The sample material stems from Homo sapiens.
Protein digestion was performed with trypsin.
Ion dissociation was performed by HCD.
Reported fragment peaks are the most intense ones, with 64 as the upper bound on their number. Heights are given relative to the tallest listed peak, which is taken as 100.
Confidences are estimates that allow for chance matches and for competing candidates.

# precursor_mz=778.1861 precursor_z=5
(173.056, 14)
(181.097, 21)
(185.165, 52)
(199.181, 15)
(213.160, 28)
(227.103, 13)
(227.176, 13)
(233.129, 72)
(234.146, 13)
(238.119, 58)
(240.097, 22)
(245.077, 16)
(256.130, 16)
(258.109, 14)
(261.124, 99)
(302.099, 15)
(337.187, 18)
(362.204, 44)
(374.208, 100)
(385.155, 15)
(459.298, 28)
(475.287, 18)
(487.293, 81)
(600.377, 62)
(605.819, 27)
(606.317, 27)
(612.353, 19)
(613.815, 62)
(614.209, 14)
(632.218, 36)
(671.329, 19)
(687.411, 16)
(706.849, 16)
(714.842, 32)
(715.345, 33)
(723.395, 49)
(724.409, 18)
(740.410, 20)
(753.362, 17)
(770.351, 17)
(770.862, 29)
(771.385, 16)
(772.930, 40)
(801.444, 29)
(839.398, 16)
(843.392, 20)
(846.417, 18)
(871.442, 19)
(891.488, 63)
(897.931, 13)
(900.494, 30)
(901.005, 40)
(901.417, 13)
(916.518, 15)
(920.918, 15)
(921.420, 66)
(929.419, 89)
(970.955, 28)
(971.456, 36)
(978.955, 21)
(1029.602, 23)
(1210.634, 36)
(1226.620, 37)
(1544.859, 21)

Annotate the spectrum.
y2 +SK	234.15
y4 +GA	362.20
y5 +L	475.29
y6 +H	612.35
y7 +Q	740.41
y11	1226.62
y11(2+)	613.82
y12(2+) +D	671.33
y13(2+) +S	714.84
y15(2+) +EQ	843.39
y17(2+) +GD	929.42
y18(2+) +V	978.96
y25(3+)	901.42
b2 +PY	261.12
b3 +L	374.21
b4 +L	487.29
b5 +I	600.38
b6 +S	687.41
b8 +TQ	916.52
b9 +I	1029.60
b12(2+) +RME	723.40
b13 +V	1544.86
b13(2+)	772.93
b14(2+) +G	801.44
b16(2+) +PT	900.49
b16-H2O(2+)	891.49
a2	233.13
a4	459.30
internal GD	173.06
internal LL-CO	199.18
internal PE	227.10
internal LL	227.18
internal GPT-H2O	238.12
internal EQ-H2O	240.10
internal DE	245.08
internal GPT	256.13
internal EQ	258.11
internal GDE	302.10
y13(2+) iso1	715.35

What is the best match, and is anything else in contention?
PYLLISTQIRMEVGPTMVGDEQSDPELM[Oxidation]QHLGASK
Confidence in the match: 0.95

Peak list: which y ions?
y2, y4, y5, y6, y7, y11, y12, y13, y15, y17, y18 and y25.

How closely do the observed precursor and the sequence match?
Calculated m/z 778.1863 implies an error of -0.3 ppm.

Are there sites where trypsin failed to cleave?
n = 1; after R10.